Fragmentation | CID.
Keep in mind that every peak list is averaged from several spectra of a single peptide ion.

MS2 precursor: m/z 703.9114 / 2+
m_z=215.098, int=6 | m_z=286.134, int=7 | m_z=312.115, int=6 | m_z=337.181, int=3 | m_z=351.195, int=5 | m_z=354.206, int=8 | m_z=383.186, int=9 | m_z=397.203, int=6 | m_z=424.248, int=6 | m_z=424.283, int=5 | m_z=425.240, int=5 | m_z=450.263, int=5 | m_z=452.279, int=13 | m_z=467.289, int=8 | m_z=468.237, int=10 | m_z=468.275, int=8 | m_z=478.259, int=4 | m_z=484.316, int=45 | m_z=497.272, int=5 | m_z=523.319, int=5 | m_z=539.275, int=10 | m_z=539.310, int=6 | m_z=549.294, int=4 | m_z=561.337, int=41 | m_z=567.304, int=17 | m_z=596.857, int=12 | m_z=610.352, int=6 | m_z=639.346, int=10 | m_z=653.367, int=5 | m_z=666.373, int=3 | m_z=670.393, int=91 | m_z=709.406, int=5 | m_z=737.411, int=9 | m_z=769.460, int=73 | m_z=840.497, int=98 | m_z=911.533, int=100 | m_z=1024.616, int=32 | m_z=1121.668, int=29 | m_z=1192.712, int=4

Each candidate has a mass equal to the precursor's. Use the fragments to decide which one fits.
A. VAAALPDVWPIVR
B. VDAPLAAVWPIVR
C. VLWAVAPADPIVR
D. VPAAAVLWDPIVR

B; VDAPLAAVWPIVR.

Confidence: high, 99%
Peak labels:
911.533 → y8+
840.497 → y7+
670.393 → y5+
769.460 → y6+
484.316 → y4+
561.337 → y10++
1024.616 → y9+
1121.668 → y10+
567.304 → b6+
452.279 → internal-PLAAV
596.857 → y11++
737.411 → b8+
383.186 → b4+
467.289 → y4-NH3+
286.134 → b3+
397.203 → internal-DAPL
215.098 → b2+
539.310 → a6+
653.367 → y5-NH3+
709.406 → a8+
549.294 → b6-H2O+
1192.712 → y11+
478.259 → b5-H2O+